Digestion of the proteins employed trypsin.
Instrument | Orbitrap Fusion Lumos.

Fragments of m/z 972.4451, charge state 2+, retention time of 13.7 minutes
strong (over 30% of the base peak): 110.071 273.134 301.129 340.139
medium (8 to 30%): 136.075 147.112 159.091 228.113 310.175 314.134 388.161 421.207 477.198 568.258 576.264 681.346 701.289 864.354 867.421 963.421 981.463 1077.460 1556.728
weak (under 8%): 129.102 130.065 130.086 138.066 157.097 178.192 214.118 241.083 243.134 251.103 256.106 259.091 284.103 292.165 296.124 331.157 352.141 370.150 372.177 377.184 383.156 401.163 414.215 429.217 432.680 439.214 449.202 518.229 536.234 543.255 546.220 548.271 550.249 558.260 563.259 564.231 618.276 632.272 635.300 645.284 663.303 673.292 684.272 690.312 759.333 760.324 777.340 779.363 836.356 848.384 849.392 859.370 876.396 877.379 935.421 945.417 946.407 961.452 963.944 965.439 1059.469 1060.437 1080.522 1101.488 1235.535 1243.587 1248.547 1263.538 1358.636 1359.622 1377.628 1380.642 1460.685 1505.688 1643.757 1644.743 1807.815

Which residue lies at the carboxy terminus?
K (lysine).

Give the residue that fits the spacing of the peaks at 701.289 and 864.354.
That is a gap of 163.065, so it matches tyrosine (Y) (residue mass 163.063).

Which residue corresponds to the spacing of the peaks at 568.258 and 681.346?
The spacing comes out at 113.088. That corresponds to leucine or isoleucine (L/I), residue mass 113.084.

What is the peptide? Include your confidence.
HYSPTDYVNWLEEYK, probability 99%

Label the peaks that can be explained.
110.07 = Imm-H, 129.10 = y1-H2O, 130.09 = y1-NH3, 136.08 = Imm-Y, 147.11 = y1, 159.09 = Imm-W, 214.12 = internal VN, 241.08 = internal EE-H2O, 243.13 = internal LE, 251.10 = internal YS, 259.09 = internal EE, 273.13 = a2, 292.17 = y2-H2O, 296.12 = internal PTD-H2O, 301.13 = b2, 310.18 = y2, 314.13 = internal PTD, 370.15 = b3-H2O, 372.18 = internal LEE, 377.18 = internal YVN, 388.16 = b3, 401.16 = internal SPTD, 414.22 = internal NWL, 421.21 = y3-H2O, 432.68 = b7++, 439.21 = y3, 449.20 = internal YSPT, 477.20 = internal PTDY, 543.26 = internal NWLE, 550.25 = y4-H2O, 563.26 = internal YVNW, 568.26 = y4, 576.26 = internal PTDYV, 632.27 = b10++, 673.29 = a6, 681.35 = y5, 690.31 = internal PTDYVN, 701.29 = b6, 836.36 = a7, 864.35 = b7, 867.42 = y6, 935.42 = a8, 945.42 = b8-H2O, 963.42 = b8, 963.94 = prec-NH3++, 981.46 = y7, 1059.47 = b9-H2O, 1060.44 = b9-NH3, 1077.46 = b9, 1080.52 = y8, 1243.59 = y9, 1263.54 = b10, 1358.64 = y10, 1505.69 = b12, 1556.73 = y12, 1643.76 = y13

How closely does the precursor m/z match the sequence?
With a calculated m/z of 972.4441, the error comes to +1.0 ppm.